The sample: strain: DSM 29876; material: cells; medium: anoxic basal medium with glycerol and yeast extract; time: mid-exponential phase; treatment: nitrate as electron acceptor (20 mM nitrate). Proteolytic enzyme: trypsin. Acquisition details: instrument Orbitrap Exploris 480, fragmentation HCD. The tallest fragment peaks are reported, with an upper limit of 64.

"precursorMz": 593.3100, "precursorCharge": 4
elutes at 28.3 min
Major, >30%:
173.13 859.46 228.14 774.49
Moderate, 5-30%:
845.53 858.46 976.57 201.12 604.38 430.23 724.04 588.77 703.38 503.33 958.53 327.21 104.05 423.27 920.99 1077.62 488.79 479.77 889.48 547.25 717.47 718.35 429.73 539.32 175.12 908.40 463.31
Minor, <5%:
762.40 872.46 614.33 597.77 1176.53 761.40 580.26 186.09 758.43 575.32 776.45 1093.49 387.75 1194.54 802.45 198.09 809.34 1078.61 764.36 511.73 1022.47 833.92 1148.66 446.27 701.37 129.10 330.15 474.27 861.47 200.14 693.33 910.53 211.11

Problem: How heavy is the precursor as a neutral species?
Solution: From (m/z − 1.00728) × 4 we get 2369.211 Da.

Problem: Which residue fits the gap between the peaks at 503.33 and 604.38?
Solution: For a gap of 101.05, the match is threonine (T), with residue mass 101.05.

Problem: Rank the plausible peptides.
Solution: SLGSANPHNMVNATMAGLTSLKR
Reliability: secure, 99%

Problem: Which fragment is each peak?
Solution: 104.05 M immonium, 173.13 a2, 175.12 y1, 186.09 int AN, 200.14 y3-NH3 2+, 201.12 b2, 330.15 int GSAN, 387.75 y7 2+, 423.27 y8 2+, 488.79 y9 2+, 503.33 y4, 539.32 y10 2+, 604.38 y5, 614.33 y17 3+, 717.47 y6, 724.04 y21 3+, 774.49 y7, 845.53 y8, 872.46 y16 2+, 920.99 y17 2+, 976.57 y9, 1077.62 y10, 1148.66 y11
Likely also present: HIVIPESISVQELASR (3+), giving 446.27 y4, 463.31 b4, 575.32 y5, 703.38 y6, 802.45 y7, 889.48 y8